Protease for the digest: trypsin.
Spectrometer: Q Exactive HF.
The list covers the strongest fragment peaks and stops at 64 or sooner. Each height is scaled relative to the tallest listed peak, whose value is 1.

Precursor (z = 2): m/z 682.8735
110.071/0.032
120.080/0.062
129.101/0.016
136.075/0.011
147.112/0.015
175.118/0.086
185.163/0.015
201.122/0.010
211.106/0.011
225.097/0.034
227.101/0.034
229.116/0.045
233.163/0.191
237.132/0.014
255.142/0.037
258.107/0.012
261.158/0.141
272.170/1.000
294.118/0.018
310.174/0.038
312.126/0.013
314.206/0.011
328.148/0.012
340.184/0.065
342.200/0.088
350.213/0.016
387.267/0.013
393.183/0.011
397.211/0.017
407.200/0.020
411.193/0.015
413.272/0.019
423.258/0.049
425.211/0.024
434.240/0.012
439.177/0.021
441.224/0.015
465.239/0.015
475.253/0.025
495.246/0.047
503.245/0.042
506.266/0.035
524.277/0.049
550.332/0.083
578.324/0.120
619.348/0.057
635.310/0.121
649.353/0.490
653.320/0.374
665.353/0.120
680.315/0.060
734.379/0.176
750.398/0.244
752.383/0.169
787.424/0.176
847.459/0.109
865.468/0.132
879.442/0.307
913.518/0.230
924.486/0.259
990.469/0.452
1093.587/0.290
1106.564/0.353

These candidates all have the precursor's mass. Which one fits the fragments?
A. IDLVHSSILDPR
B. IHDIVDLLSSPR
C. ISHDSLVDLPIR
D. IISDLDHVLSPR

Best fit: A
b and y ions that find a matching peak: 11 for A, 5 for B, 4 for C and 4 for D.

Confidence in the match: 99%
Peak identities: 110.071 -> imm H; 175.118 -> y1; 201.122 -> a2; 211.106 -> b2-18; 225.097 -> internal HS; 229.116 -> b2; 237.132 -> internal VH; 255.142 -> y2-17; 272.170 -> y2; 294.118 -> internal HSS-18; 312.126 -> internal HSS; 314.206 -> a3; 342.200 -> b3; 350.213 -> internal LVH; 411.193 -> internal VHSS; 423.258 -> b4-18; 425.211 -> internal HSSI; 465.239 -> internal DLVH; 550.332 -> a5; 578.324 -> b5; 665.353 -> b6; 734.379 -> b7-18; 752.383 -> b7; 787.424 -> y7; 847.459 -> b8-18; 865.468 -> b8; 924.486 -> y8; 1093.587 -> b10